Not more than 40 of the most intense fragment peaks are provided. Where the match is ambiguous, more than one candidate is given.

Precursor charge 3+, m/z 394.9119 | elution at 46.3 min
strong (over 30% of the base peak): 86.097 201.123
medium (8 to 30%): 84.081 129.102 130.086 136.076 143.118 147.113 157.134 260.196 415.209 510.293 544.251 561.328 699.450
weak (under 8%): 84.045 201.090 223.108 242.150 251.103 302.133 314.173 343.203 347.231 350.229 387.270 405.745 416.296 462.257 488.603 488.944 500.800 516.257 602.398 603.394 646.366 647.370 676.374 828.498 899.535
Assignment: LGLAEPSVLRK - 0.98
Modified residues: none | Chemical formula: C53H95N15O15 | Precursor mass error: +0.6 ppm | Explained intensity: 53% | Cleavages seen: 6 of 10 | Order not fixed by the main ion series: L1-L3, S7-V8, L9-R10
Annotated peaks: 147.113 is y1 | 416.296 is y3 | 602.398 is y5 | 699.450 is y6 | 350.229 is y6++ | 828.498 is y7 | 899.535 is y8 | 129.102 is y1-H2O | 130.086 is y1-NH3 | 405.745 is y7-H2O++ | 510.293 is b10-NH3++ | 143.118 is a2 | 242.150 is int. GLA | 314.173 is int. LAE | 84.045 is imm. E-H2O | 84.081 is imm. K-NH3 | 86.097 is imm. L/I

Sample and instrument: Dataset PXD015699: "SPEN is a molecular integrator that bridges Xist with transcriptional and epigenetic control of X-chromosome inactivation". Sample source (organism): Mus musculus. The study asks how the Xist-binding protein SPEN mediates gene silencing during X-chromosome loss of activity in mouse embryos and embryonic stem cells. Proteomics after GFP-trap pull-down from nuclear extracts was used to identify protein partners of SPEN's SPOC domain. Recorded for this sample: material: nuclear extract; extract: GFP-trap immunoprecipitate. The protease here was trypsin. Fragmentation: HCD; instrument: Q Exactive HF-X.